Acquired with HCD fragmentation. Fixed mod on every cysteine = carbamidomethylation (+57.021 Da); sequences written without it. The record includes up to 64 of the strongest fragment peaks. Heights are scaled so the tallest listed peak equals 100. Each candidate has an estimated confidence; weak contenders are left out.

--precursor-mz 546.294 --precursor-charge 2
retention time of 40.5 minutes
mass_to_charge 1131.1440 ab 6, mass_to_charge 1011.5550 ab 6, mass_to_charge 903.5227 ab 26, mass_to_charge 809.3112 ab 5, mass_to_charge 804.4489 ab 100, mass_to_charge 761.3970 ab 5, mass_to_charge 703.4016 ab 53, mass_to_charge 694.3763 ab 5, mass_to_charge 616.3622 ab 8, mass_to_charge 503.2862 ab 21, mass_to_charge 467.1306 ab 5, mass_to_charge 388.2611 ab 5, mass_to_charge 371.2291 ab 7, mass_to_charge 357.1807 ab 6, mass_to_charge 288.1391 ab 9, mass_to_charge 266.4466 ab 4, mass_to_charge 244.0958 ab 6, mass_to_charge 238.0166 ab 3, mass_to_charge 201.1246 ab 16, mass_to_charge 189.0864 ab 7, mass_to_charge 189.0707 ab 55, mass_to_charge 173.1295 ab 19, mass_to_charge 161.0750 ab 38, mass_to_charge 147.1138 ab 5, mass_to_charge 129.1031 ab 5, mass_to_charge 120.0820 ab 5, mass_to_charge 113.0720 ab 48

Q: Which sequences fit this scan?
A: GMVTSLDQLK [99%]

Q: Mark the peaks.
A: 129.1031 -> y1-H2O; 147.1138 -> y1; 161.0750 -> a2; 173.1295 -> internal VT-CO; 189.0707 -> b2; 189.0864 -> internal TS; 201.1246 -> internal VT; 244.0958 -> internal DQ; 288.1391 -> b3; 357.1807 -> internal LDQ; 371.2291 -> y3-NH3; 388.2611 -> y3; 503.2862 -> y4; 616.3622 -> y5; 703.4016 -> y6; 804.4489 -> y7; 903.5227 -> y8

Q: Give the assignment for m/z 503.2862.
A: The peak at m/z 503.2862 belongs to y4, i.e. the last 4 residues (DQLK), charge 1+.

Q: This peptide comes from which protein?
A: Sister chromatid cohesion protein DCC1 (DSCC1, Q9BVC3), residues 299 to 308.

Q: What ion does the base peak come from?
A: m/z 804.4489: y7, the last 7 residues (TSLDQLK), charge 1+.